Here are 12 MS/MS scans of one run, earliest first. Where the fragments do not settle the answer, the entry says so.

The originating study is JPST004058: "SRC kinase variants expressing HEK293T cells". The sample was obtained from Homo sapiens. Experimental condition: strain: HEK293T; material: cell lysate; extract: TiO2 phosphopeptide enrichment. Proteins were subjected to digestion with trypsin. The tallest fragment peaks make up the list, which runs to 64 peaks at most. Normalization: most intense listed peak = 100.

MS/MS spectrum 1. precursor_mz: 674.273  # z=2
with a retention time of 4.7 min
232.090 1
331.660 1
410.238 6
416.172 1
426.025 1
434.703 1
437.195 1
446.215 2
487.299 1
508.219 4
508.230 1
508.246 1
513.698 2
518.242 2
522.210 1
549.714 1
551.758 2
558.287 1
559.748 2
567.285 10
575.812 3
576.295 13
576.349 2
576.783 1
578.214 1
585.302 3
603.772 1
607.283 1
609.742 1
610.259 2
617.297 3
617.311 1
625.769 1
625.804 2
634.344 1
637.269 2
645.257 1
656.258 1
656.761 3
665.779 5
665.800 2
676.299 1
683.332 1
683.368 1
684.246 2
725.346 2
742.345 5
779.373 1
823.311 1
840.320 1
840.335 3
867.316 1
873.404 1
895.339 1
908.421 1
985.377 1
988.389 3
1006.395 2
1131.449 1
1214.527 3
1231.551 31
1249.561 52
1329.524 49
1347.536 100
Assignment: ETGQTRS(+79.97)PS(+79.97)PK (0.45) / ETGQT(+79.97)RSPS(+79.97)PK (0.25) / ET(+79.97)GQTRSPS(+79.97)PK (0.20)
These differ only in where the modification sits.
Neutral mass: 1346.531 Da
Marked peaks for the first candidate:
  508.219 y4
  609.742 y10(2+)
  416.172 b4
  840.320 b7
  410.238 y4-98
  522.210 y8-17(2+)
  742.345 b7-98
  823.311 b7-17
  1006.395 b9-98
  1347.536 parent

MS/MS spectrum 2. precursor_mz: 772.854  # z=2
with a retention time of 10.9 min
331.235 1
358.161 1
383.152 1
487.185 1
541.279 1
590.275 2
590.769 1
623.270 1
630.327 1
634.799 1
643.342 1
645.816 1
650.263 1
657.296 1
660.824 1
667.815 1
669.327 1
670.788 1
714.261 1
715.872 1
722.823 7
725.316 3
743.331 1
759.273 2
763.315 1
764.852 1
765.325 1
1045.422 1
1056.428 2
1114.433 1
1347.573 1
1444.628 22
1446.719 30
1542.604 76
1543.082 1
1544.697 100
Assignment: HLDRS(+79.97)PESDRPR (0.55) / HLDRSPES(+79.97)DRPR (0.05)
These differ only in where the modification sits.
Neutral mass: 1543.693 Da
Marked peaks for the first candidate:
  630.327 y5
  590.275 y9(2+)
  541.279 y9-98(2+)
  1544.697 parent

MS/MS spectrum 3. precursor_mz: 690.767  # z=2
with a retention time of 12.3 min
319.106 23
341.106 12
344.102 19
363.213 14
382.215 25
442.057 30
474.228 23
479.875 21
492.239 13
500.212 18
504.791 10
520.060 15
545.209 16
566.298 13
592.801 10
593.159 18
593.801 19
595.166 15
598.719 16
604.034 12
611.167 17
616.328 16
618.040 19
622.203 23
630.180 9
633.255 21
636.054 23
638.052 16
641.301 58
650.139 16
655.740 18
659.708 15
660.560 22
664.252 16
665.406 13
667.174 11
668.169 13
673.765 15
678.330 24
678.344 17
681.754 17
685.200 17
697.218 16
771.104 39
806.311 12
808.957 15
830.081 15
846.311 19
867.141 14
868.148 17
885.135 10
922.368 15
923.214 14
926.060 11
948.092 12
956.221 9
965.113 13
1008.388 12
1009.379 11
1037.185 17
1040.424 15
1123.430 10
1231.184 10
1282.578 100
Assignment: EQDSY(+79.97)SVESEK (0.70) / EQDS(+79.97)YSVESEK (0.20)
These differ only in where the modification sits.
Neutral mass: 1379.519 Da
Marked peaks for the first candidate:
  492.239 y4
  678.330 y6
  1008.388 y8
  1123.430 y9
  474.228 y4-18
  685.200 b5-18
  681.754 parent-18(2+)

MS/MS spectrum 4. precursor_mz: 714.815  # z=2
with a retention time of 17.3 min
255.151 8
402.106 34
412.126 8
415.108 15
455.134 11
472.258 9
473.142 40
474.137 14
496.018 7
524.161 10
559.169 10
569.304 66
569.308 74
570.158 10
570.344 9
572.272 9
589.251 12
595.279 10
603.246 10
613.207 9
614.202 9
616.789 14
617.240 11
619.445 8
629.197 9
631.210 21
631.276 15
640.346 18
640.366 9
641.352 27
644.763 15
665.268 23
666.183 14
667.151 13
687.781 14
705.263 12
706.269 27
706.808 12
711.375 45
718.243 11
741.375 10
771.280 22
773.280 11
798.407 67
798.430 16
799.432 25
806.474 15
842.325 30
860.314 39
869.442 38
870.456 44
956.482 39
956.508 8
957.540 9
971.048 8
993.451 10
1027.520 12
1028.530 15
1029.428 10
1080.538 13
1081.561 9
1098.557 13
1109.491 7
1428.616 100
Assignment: SY(+79.97)AASASAAPAEPR (0.99)
Neutral mass: 1427.615 Da; Residues whose order the peaks leave open: S1-Y2, A11-R14
Marked peaks:
  472.258 y4
  569.304 y5
  640.346 y6
  711.375 y7
  798.407 y8
  869.442 y9
  956.482 y10
  1027.520 y11
  1098.557 y12
  402.106 b3
  473.142 b4
  631.210 b6
  718.243 b7
  860.314 b9
  1080.538 y12-18
  455.134 b4-18
  613.207 b6-18
  771.280 b8-18
  1428.616 parent

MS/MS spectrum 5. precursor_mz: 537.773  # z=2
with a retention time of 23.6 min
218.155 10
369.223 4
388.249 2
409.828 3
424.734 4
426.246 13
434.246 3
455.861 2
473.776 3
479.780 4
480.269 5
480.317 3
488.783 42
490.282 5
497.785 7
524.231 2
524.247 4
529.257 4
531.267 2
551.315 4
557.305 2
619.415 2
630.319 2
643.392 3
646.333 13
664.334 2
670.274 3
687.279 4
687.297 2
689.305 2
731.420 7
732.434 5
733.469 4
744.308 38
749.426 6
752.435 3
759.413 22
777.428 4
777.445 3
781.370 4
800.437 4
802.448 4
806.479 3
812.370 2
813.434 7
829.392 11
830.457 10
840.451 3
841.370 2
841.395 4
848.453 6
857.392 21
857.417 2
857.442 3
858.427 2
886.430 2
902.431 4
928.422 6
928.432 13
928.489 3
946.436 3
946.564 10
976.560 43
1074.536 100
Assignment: RSS(+79.97)LYGIAK (0.50) / RS(+79.97)SLYGIAK (0.45)
These differ only in where the modification sits.
Neutral mass: 1073.531 Da
Marked peaks for the first candidate:
  388.249 y4
  551.315 y5
  524.231 b4
  687.279 b5
  744.308 b6
  857.392 b7
  928.432 b8
  426.246 b4-98
  646.333 b6-98
  759.413 b7-98
  830.457 b8-98
  829.392 a7
  488.783 parent-98(2+)
  529.257 parent-17(2+)
  1074.536 parent

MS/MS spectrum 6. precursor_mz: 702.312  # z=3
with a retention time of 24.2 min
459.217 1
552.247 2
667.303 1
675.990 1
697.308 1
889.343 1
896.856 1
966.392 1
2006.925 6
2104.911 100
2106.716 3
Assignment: RRPYNDDADIDY(+79.97)INER (0.90)
Neutral mass: 2103.914 Da; Residues whose order the peaks leave open: P3-D7, A8-D9, D11-R16
Marked peaks:
  889.343 y6
  896.856 y14(2+)
  459.217 b7(2+)
  552.247 b9(2+)
  966.392 y15-17(2+)
  2104.911 parent

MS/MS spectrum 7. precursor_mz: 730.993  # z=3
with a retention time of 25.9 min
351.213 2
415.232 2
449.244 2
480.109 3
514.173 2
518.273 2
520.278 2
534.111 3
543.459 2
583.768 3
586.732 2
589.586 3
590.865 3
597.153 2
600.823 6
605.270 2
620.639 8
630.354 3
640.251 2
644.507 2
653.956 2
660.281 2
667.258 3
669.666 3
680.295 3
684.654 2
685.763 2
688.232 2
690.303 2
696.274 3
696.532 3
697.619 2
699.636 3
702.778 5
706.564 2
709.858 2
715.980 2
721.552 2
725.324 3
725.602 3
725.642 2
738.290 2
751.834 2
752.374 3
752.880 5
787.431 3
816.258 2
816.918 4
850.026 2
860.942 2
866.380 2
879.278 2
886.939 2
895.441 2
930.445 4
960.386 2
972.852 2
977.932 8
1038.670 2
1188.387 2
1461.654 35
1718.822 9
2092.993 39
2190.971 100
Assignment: S(+79.97)FSASQSTDREGASPVTEVR (0.65) / SFS(+79.97)ASQSTDREGASPVTEVR (0.25)
These differ only in where the modification sits.
Neutral mass: 2189.957 Da
Marked peaks for the first candidate:
  787.431 y7
  600.823 y11(2+)
  752.374 y14(2+)
  1718.822 y16
  895.441 y17(2+)
  688.232 b6
  667.258 b12(2+)
  702.778 b13(2+)
  449.244 y9-18(2+)
  930.445 y18-17(2+)
  725.324 parent-17(3+)
  2190.971 parent
  752.880 y14(2+) isotope

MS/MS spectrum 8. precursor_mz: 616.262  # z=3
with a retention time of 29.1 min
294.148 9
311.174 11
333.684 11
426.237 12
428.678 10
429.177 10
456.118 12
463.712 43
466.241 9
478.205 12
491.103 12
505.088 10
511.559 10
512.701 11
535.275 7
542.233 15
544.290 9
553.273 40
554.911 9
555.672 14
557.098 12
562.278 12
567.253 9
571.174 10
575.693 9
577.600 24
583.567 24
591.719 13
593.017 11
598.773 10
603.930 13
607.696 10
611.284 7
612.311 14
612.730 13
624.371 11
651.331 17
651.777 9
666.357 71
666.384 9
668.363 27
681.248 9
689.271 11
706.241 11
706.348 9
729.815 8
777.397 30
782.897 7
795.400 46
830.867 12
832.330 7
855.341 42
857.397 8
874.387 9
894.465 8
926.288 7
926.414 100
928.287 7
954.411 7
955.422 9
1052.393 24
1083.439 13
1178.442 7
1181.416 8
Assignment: ALRS(+79.97)DSY(+79.97)VELSQYR (0.45) / ALRSDS(+79.97)Y(+79.97)VELSQYR (0.35) / ALRS(+79.97)DS(+79.97)YVELSQYR (0.05)
These differ only in where the modification sits.
Neutral mass: 1845.764 Da
Marked peaks for the first candidate:
  466.241 y3
  553.273 y4
  666.357 y5
  333.684 y5(2+)
  795.400 y6
  894.465 y7
  1052.393 b8
  1181.416 b9
  777.397 y6-18
  612.311 b6-98
  855.341 b7-98
  954.411 b8-98
  1083.439 b9-98
  542.233 b9-98(2+)
  598.773 b10-98(2+)

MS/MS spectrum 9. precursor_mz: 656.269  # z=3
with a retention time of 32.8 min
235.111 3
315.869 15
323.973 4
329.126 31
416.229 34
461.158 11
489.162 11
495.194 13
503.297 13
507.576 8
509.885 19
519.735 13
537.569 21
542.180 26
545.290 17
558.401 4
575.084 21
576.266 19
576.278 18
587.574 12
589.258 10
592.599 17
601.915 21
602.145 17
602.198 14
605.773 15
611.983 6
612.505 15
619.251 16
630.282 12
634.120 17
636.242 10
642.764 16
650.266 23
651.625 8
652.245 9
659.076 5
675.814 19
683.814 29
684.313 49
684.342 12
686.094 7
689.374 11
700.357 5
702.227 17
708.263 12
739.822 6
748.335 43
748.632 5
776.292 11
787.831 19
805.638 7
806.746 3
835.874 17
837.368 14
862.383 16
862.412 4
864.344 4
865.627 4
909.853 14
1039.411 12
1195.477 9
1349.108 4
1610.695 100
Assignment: Y(+79.97)LDEDTIY(+79.97)HLQPSGR (0.85)
Neutral mass: 1965.785 Da; Residues whose order the peaks leave open: D5-Q11, P12-R15
Marked peaks:
  416.229 y4
  683.814 y11(2+)
  748.335 y12(2+)
  1610.695 y13
  537.569 y13(3+)
  862.383 y14(2+)
  776.292 b11(2+)
  739.822 y12-17(2+)
  329.126 a2
  650.266 parent-18(3+)

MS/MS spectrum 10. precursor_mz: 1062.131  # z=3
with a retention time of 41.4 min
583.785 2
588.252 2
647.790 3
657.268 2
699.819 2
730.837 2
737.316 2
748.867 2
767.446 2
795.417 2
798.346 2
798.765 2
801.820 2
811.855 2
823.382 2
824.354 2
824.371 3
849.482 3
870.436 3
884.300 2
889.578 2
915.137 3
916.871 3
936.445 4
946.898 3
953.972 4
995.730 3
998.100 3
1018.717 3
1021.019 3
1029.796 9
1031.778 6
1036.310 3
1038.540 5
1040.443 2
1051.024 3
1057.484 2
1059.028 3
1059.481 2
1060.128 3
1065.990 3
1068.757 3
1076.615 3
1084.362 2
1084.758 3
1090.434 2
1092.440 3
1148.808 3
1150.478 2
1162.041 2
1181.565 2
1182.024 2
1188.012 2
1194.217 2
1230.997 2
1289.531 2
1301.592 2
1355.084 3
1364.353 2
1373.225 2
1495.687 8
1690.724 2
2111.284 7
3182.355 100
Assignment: HEDEQALLDQNSQT(+79.97)PPPS(+79.97)PFSVQAFNK (0.25) / HEDEQALLDQNSQT(+79.97)PPPSPFS(+79.97)VQAFNK (0.20) / HEDEQALLDQNS(+79.97)QTPPPS(+79.97)PFSVQAFNK (0.10) / HEDEQALLDQNS(+79.97)QTPPPSPFS(+79.97)VQAFNK (0.05)
These differ only in where the modification sits.
Neutral mass: 3183.371 Da
Marked peaks for the first candidate:
  1301.592 y11
  699.819 y12(2+)
  1495.687 y13
  936.445 b8
  1289.531 b22(2+)
  1230.997 b21-18(2+)

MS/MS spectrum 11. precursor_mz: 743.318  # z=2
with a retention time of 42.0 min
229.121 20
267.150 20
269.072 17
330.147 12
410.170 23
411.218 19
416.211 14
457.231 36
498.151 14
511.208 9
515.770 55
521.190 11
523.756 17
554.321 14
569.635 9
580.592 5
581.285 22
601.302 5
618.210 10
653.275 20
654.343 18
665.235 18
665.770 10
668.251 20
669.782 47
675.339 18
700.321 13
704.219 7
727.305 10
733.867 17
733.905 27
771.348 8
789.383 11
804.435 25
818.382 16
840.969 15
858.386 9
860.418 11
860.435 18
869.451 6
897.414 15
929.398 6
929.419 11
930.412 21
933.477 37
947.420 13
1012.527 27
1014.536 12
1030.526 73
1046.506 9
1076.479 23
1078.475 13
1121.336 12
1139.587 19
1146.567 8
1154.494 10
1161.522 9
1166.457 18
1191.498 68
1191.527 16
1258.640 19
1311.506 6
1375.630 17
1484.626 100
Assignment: FFDEESY(+79.97)SLLR (0.95)
Neutral mass: 1484.621 Da; Residues whose order the peaks leave open: S6-L10
Marked peaks:
  818.382 y6
  947.420 y7
  1076.479 y8
  1191.498 y9
  669.782 y10(2+)
  410.170 b3
  668.251 b5
  1311.506 b10
  929.419 y7-18
  930.412 y7-17
  267.150 a2

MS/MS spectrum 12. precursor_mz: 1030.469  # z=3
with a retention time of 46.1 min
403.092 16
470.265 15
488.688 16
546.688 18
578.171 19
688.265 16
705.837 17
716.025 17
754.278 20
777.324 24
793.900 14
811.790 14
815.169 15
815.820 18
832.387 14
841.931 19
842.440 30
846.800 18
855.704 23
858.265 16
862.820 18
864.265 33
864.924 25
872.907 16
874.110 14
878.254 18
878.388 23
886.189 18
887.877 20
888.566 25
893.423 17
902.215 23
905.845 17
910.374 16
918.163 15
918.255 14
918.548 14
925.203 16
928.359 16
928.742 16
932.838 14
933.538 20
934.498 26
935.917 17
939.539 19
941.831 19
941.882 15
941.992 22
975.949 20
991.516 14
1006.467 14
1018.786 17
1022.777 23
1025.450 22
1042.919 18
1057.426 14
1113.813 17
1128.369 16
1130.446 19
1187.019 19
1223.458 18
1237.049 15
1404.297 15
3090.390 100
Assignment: HS(+79.97)SGEQDTSTLPSPPLLTTVEDVNQDNK (0.20) / HSS(+79.97)GEQDTSTLPSPPLLTTVEDVNQDNK (0.20) / HSSGEQDTS(+79.97)TLPSPPLLTTVEDVNQDNK (0.10) / HSSGEQDT(+79.97)STLPSPPLLTTVEDVNQDNK (0.05)
These differ only in where the modification sits.
Neutral mass: 3088.385 Da
Marked peaks for the first candidate:
  832.387 y7
  841.931 y15(2+)
  578.171 b5
  1223.458 b11
  1187.019 b22(2+)
  546.688 b10-18(2+)
  1006.467 b19-18(2+)
  842.440 y15(2+) isotope